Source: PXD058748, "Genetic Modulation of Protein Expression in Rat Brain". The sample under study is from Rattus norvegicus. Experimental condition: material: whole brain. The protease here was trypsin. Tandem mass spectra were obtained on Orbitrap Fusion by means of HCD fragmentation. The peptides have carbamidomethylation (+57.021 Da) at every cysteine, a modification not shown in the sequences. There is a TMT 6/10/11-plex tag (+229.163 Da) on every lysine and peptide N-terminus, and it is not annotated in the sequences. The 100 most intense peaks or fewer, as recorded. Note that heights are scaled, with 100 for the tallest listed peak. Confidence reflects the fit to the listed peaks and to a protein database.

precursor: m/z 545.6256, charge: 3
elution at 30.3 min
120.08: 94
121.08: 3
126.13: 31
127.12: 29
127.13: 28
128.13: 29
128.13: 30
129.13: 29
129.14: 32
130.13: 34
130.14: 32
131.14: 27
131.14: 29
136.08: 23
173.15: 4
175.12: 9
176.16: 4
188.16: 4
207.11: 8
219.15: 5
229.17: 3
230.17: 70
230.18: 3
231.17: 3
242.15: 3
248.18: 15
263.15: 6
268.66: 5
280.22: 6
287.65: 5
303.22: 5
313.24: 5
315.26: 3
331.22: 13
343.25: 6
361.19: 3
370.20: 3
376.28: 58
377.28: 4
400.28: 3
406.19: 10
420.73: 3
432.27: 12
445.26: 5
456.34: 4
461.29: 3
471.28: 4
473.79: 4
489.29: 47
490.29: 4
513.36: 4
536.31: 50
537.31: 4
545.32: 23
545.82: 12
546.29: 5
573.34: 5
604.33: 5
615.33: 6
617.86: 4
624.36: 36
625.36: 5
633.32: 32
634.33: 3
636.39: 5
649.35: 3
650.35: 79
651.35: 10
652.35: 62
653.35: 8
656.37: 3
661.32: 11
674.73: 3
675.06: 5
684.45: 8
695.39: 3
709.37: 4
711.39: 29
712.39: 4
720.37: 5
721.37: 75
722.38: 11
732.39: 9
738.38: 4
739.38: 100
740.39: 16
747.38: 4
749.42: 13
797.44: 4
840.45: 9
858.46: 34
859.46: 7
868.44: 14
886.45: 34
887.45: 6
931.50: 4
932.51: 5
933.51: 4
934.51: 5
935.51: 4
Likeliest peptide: TTGYSFVNCK - secure
Molecular formula: C67[13C]8H117N15[15N]2O21S
Calculated monoisotopic mass: 1633.8540 Da
Mass error: +0.6 ppm
Explained intensity: 83%
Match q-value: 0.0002
From protein: Elongation factor Ts, mitochondrial (Tsfm, Q9QYU2)
Taxon: Rattus norvegicus
Residues whose order the peaks leave open: none
Labelled peaks: 739.38 = b5+, 120.08 = immonium F, 650.35 = y3+, 721.37 = b5-H2O+, 230.17 = tag ion, 652.35 = b4+, 376.28 = y1+, 536.31 = y2+, 489.29 = b3+, 624.36 = a4+, 886.45 = b6+, 858.46 = a6+, 130.13 = reporter, 633.32 = y3-NH3+, 129.14 = reporter, 130.14 = reporter, 126.13 = reporter, 128.13 = reporter, 128.13 = reporter, 711.39 = a5+, 131.14 = reporter, 129.13 = reporter, 127.12 = reporter, 127.13 = reporter, 131.14 = reporter, 136.08 = immonium Y, 740.39 = b5+ M+1, 868.44 = b6-H2O+, 331.22 = b1+, 749.42 = y4+, 432.27 = b2+, 722.38 = b5-H2O+ M+1, 651.35 = y3+ M+1, 732.39 = y4-NH3+, 653.35 = b4+ M+1, 859.46 = a6+ M+1, 887.45 = b6+ M+1, 268.66 = y2++, 625.36 = a4+ M+1, 303.22 = a1+, 537.31 = y2+ M+1, 377.28 = y1+ M+1, 471.28 = b3-H2O+, 490.29 = b3+ M+1, 712.39 = a5+ M+1, 121.08 = immonium F M+1, 634.33 = y3-NH3+ M+1, 361.19 = internal FVN, 461.29 = a3+, 231.17 = tag ion M+1